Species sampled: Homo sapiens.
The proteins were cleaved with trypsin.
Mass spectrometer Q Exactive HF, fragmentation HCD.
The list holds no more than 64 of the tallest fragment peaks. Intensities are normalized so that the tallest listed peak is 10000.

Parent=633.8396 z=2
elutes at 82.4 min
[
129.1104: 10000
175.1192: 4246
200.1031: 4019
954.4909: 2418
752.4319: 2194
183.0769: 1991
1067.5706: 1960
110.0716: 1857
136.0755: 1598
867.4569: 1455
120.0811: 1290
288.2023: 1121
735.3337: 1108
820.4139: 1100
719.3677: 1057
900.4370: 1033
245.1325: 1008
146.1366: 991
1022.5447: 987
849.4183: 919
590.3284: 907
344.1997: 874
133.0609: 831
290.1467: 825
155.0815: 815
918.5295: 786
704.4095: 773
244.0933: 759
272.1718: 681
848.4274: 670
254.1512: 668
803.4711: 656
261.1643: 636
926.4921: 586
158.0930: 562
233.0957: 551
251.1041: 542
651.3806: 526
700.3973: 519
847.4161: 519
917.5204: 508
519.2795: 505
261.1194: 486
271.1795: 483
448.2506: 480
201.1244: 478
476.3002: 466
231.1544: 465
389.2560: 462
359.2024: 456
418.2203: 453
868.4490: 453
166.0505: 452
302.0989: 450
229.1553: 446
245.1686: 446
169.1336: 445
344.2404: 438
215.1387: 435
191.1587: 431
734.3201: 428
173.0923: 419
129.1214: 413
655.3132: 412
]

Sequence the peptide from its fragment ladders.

From precursor m/z 633.8396 and charge 2+, the neutral mass comes to 1265.665 Da.

y ladder as read from the C-terminus, with water plus a proton (19.018) as the base:
y1 175.1192: +156.1014 = R
y2 288.2023: +113.0831 = L/I
y3 389.2560: +101.0537 = T
y5 651.3806: +262.1246 = a mass that would fit V + Y
y6 752.4319: +101.0513 = T
y7 867.4569: +115.0250 = D
y8 954.4909: +87.0340 = S
y9 1067.5706: +113.0797 = L/I
End of the y ladder to MH+: 199.10 = a mass that would fit A + Q

That gives [199.10 Da]LSDT[262.1246 Da]TLR; these steps do not settle the rest. L = Leu or Ile.

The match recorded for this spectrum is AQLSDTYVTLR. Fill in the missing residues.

199.10 = AQ (calculated 199.096)
262.1246 = YV (calculated 262.132)
Total: 1265.662 Da calculated, 1265.665 Da from the precursor.

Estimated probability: 0.99
What each peak is: 175.1192 is y1; 288.2023 is y2; 389.2560 is y3; 651.3806 is y5; 752.4319 is y6; 867.4569 is y7; 954.4909 is y8; 1067.5706 is y9; 200.1031 is b2; 158.0930 is y1-NH3; 271.1795 is y2-NH3; 183.0769 is b2-NH3; 136.0755 is imm. Y